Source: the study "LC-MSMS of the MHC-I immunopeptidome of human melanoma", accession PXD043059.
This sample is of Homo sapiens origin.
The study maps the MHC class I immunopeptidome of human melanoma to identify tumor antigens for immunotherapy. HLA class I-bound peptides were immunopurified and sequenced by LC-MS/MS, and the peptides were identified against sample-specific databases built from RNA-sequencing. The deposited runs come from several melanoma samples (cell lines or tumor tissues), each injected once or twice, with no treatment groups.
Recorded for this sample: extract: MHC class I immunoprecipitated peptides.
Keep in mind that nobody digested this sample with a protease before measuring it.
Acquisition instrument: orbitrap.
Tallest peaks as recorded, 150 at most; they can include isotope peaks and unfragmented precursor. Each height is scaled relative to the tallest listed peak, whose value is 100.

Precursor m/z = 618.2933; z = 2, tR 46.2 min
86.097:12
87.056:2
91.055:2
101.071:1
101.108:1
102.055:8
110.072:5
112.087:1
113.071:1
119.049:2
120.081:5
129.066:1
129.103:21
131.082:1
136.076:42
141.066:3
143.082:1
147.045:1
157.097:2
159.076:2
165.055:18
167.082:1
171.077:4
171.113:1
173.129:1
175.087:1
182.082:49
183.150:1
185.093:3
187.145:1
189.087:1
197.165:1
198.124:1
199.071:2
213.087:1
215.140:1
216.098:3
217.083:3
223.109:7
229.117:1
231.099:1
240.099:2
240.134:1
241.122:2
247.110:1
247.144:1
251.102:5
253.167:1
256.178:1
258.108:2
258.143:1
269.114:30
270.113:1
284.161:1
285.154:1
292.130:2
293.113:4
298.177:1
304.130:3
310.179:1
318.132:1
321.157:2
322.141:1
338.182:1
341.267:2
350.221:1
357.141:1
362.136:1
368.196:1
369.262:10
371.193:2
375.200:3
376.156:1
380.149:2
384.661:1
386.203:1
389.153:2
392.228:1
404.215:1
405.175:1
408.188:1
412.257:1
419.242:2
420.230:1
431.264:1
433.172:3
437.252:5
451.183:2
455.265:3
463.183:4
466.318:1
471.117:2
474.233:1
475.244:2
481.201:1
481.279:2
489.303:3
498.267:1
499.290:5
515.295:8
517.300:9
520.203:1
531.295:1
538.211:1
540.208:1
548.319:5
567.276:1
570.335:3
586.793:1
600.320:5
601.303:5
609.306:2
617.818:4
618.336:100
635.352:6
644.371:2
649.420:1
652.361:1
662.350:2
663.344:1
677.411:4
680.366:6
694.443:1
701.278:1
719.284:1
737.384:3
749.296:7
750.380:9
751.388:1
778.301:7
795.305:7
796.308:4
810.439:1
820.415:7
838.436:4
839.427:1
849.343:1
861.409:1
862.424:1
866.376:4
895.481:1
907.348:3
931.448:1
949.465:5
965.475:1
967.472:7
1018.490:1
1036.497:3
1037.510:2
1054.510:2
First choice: KSSTIYGTESY - near certain, 99%
Modifications: none; Monoisotopic mass: 1234.5717 Da; Precursor error: +0.2 ppm; Bond coverage: 7 of 10; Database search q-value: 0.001; Neutral mass: 1234.572 Da
What each peak is:
mz,ion
86.097,imm. L/I
101.108,a1
102.055,imm. E
131.082,internal GT-CO
136.076,imm. Y
141.066,internal GT-H2O
159.076,internal GT
171.077,internal ST-H2O
182.082,y1
187.145,internal TI-CO
189.087,internal ST
198.124,b2-H2O
199.071,internal ES-H2O
213.087,internal TE-H2O
215.140,internal TI
217.083,internal ES
231.099,internal TE
251.102,y2-H2O
269.114,y2
285.154,b3-H2O
304.130,internal YGT-H2O
318.132,internal TES
322.141,internal YGT
380.149,y3-H2O
386.203,b4-H2O
404.215,b4
451.183,internal YGTE
481.201,y4-H2O
489.303,a5
499.290,b5-H2O
517.300,b5
538.211,y5-H2O
662.350,b6-H2O
663.344,b6-NH3
680.366,b6
701.278,y6-H2O
719.284,y6
737.384,b7
810.439,a8
820.415,b8-H2O
838.436,b8
949.465,b9-H2O
967.472,b9
1036.497,b10-H2O
1054.510,b10